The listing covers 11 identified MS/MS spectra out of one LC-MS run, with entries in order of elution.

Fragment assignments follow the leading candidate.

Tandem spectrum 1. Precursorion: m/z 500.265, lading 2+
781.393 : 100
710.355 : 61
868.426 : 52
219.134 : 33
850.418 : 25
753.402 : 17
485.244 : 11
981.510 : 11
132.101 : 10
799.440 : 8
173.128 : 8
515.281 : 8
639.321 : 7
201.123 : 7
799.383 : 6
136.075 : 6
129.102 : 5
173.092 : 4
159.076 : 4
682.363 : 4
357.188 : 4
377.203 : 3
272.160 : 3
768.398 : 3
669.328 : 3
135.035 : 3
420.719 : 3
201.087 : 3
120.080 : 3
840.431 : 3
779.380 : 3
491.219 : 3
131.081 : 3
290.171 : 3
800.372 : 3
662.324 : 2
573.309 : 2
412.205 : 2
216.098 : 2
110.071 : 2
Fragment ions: y1 = 132.101, y2 = 219.134, y3 = 290.171, y6 = 515.281, y8 = 799.440, b2 = 201.087, b3 = 357.188, b4 = 485.244, b6 = 639.321, b7 = 710.355, b8 = 781.393, b9 = 868.426, y2-18 = 201.123, y3-18 = 272.160, b9-18 = 850.418, a2 = 173.092, a7 = 682.363, a8 = 753.402, a9 = 840.431, internal AS-28 = 131.081, internal AS = 159.076
Call: AERQPGAASL (99%)
PTMs: none; Calculated monoisotopic mass: 998.5145 Da; Explained intensity: 83%; Bonds covered: 7 of 9; Protein match: Protein FAM83H (FAM83H, Q6ZRV2)

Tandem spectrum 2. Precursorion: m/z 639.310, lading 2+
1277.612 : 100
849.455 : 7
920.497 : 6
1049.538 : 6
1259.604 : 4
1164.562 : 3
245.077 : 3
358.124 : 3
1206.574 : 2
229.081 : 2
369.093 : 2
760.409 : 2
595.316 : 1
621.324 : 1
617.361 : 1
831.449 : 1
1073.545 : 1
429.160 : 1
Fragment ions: y8 = 849.455, y9 = 920.497, y10 = 1049.538, y11 = 1164.562, b2 = 229.081, b3 = 358.124, b4 = 429.160, y8-18 = 831.449, parent = 1277.612
Call: [+42.0106]-ADEAPRKGSFSA (90%)
PTMs: acetylation on the N-terminus; Calculated monoisotopic mass: 1276.6048 Da; Explained intensity: 88%; Bonds covered: 4 of 11; Protein match: Cullin-4A (CUL4A, Q13619)

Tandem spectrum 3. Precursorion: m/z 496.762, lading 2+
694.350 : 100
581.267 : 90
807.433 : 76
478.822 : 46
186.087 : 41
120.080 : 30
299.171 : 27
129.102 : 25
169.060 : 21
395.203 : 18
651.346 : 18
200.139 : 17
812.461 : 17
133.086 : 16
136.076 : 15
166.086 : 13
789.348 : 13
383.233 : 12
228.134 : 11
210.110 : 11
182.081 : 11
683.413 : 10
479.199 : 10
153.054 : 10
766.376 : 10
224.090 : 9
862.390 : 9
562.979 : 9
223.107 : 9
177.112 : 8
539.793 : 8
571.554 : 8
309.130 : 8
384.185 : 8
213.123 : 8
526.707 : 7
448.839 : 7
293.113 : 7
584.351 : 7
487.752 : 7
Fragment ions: y1 = 182.081, y3 = 395.203, y5 = 581.267, y6 = 694.350, y7 = 807.433, b2 = 186.087, b3 = 299.171, b2-17 = 169.060, parent-18^2 = 487.752, immonium Y = 136.076
Call: GQIIGEGRY (99%)
PTMs: none; Calculated monoisotopic mass: 991.5087 Da; Explained intensity: 52%; Bonds covered: 5 of 8; Protein match: Small ribosomal subunit protein uS5m (MRPS5, P82675)

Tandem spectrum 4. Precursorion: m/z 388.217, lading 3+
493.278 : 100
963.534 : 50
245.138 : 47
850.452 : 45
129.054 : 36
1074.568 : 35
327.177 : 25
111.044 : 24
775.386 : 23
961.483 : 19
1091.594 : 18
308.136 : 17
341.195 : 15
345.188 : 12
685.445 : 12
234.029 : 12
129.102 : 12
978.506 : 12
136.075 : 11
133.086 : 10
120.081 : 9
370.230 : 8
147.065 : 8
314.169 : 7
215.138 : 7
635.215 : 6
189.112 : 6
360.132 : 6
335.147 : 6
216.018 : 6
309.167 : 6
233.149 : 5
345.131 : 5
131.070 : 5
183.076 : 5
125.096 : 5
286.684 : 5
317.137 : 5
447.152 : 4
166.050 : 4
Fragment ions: y5 = 685.445, y7 = 963.534, y8 = 1091.594, y8-17 = 1074.568, b2-17 = 183.076, immonium Y = 136.075
Call: AQYDRQIRL (90%)
PTMs: none; Calculated monoisotopic mass: 1161.6255 Da; Explained intensity: 20%; Bonds covered: 3 of 8; Protein match: SUMO-activating enzyme subunit 1 (SAE1, Q9UBE0)

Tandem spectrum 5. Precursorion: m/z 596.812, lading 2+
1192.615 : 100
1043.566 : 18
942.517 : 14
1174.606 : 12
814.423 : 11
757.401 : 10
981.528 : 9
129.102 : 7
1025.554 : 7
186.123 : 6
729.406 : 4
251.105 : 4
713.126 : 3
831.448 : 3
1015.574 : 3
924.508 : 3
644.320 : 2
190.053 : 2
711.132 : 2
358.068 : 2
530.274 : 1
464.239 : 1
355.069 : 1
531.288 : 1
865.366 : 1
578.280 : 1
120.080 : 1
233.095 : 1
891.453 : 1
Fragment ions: y2 = 251.105, b4 = 530.274, b6 = 644.320, b7 = 757.401, b8 = 814.423, b9 = 942.517, b10 = 1043.566, y2-18 = 233.095, b9-18 = 924.508, b10-18 = 1025.554, a7 = 729.406, a10 = 1015.574, parent = 1192.615
Call: RELMGGIGKTM (99%)
PTMs: none; Calculated monoisotopic mass: 1191.6104 Da; Explained intensity: 77%; Bonds covered: 6 of 10; Protein match: Reactive oxygen species modulator 1 (ROMO1, P60602)

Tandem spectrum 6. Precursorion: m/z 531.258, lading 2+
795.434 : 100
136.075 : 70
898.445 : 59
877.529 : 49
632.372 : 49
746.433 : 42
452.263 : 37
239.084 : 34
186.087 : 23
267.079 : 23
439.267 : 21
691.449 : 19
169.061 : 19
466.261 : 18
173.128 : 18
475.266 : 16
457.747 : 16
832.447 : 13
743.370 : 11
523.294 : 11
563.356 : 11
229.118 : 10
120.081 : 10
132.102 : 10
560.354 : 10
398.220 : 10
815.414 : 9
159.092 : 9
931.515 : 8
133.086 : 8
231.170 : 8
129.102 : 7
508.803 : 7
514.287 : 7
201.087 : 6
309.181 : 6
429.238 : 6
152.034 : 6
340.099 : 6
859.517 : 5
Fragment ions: y1 = 132.102, y6 = 632.372, y7 = 795.434, y7^2 = 398.220, y8 = 898.445, b2 = 267.079, a2 = 239.084, immonium Y = 136.075
Call: YCYTGRVSL (99%)
PTMs: none; Calculated monoisotopic mass: 1060.5012 Da; Explained intensity: 44%; Bonds covered: 4 of 8
Looks chimeric with: GQWKKGFVL, 2+, precursor 531.81. Ions: b2 = 186.087, y2 = 231.170, y5 = 563.356, y6 = 691.449, b7 = 832.447, y7 = 877.529, b8 = 931.515

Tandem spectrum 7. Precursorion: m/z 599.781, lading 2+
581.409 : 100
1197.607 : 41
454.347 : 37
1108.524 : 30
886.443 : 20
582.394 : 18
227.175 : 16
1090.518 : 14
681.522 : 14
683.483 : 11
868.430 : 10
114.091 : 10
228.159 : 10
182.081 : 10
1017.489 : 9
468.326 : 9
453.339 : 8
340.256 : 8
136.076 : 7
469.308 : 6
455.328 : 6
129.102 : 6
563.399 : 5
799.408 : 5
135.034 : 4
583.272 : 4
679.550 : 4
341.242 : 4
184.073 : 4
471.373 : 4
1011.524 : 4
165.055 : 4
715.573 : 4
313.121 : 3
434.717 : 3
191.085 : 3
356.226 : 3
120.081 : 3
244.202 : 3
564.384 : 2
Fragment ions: y1 = 182.081, y2 = 313.121, b6 = 799.408, b7 = 886.443, b8 = 1017.489, b7-18 = 868.430, b7-18^2 = 434.717, immonium Y = 136.076
Call: KIQDWQSMY (90%)
PTMs: none; Calculated monoisotopic mass: 1197.5488 Da; Explained intensity: 15%; Bonds covered: 3 of 8; Protein match: WASH complex subunit 5 (WASHC5, Q12768)

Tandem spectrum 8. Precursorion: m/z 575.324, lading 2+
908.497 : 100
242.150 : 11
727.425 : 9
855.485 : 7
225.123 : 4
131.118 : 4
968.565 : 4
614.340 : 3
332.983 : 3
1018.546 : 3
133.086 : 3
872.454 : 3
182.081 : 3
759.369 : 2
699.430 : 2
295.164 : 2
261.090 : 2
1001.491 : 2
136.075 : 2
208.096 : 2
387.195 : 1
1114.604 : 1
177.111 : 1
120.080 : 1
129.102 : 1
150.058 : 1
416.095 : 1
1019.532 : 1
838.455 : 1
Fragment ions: y1 = 182.081, y2 = 295.164, y8 = 908.497, b2 = 242.150, b8 = 855.485, b9 = 968.565, y9-17 = 1019.532, b2-17 = 225.123, b8-17 = 838.455, internal PGRGFV = 614.340, immonium F = 120.080, immonium Y = 136.075
Call: IQPGRGFVLY (90%)
PTMs: none; Calculated monoisotopic mass: 1148.6342 Da; Explained intensity: 77%; Bonds covered: 3 of 9; Protein match: DNA-directed RNA polymerase II subunit RPB7 (POLR2G, P62487)

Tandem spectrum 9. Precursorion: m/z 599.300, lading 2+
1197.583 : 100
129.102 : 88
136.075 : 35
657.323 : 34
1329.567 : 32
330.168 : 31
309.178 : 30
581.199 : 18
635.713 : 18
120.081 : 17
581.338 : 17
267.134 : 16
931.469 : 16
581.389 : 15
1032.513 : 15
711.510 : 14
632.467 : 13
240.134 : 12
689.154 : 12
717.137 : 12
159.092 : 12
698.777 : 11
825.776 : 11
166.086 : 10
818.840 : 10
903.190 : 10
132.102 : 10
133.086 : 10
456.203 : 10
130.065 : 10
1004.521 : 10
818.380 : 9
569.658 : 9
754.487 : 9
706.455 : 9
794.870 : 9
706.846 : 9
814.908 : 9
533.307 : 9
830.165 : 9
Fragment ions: y1 = 166.086, y2 = 267.134, b4 = 533.307, b7 = 931.469, b8 = 1032.513, b2-18 = 240.134, a8 = 1004.521, immonium F = 120.081, immonium W = 159.092
Call: KEKFPDWTF (90%)
PTMs: none; Calculated monoisotopic mass: 1196.5866 Da; Explained intensity: 16%; Bonds covered: 3 of 8; Protein match: Endoplasmic reticulum metallopeptidase 1 (ERMP1, Q7Z2K6)

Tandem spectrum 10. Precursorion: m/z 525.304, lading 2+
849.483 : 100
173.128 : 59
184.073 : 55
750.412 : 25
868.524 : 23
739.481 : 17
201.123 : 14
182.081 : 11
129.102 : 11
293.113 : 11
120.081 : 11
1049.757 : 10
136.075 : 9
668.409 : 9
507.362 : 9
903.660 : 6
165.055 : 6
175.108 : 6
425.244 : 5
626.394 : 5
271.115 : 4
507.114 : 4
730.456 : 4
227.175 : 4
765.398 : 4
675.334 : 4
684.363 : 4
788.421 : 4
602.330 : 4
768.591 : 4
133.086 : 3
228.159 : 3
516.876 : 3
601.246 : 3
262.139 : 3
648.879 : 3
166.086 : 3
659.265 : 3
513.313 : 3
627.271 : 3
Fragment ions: y1 = 182.081, y6 = 750.412, y7 = 849.483, y7^2 = 425.244, b2 = 201.123, b5 = 513.313, b6 = 626.394, b7 = 739.481, b8 = 868.524, y2-18 = 293.113, a2 = 173.128, internal LL = 227.175, immonium Y = 136.075
Call: SIVGRLLEY (99%)
PTMs: none; Calculated monoisotopic mass: 1048.5917 Da; Explained intensity: 61%; Bonds covered: 6 of 8; Protein match: tRNA (32-2'-O)-methyltransferase regulator THADA (THADA, Q6YHU6)

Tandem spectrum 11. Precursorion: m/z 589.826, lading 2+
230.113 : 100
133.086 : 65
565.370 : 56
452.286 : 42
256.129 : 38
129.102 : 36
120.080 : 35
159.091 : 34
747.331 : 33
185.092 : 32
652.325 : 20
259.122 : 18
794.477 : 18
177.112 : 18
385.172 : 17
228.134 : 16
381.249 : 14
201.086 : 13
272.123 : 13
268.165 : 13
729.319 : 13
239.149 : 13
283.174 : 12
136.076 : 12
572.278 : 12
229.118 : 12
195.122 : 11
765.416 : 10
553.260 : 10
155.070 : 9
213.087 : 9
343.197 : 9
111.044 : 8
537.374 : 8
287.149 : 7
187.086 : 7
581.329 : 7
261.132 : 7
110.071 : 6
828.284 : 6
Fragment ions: y2 = 230.113, y3 = 343.197, y8 = 794.477, b2 = 185.092, b3 = 256.129, b4 = 385.172, b6 = 553.260, b7 = 652.325, b8 = 765.416, y2-17 = 213.087, a3 = 228.134, internal PAV = 268.165, internal AAE = 272.123, internal PAVL = 381.249, internal PAVLA = 452.286, internal PAVLAL = 565.370
Call: [+42.0106]-AAAEPAVLALPN (99%)
PTMs: acetylation on the N-terminus; Calculated monoisotopic mass: 1177.6343 Da; Explained intensity: 51%; Bonds covered: 8 of 11; Protein match: Isochorismatase domain-containing protein 1 (ISOC1, Q96CN7)

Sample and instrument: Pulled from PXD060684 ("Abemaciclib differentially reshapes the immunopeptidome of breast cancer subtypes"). Biological source: Homo sapiens. The sample: strain: CAMA-1; material: cell line; health: breast adenocarcinoma (HR+); treatment: abemaciclib. Keep in mind that nobody digested this sample with a protease before measuring it. Spectra from LTQ FT.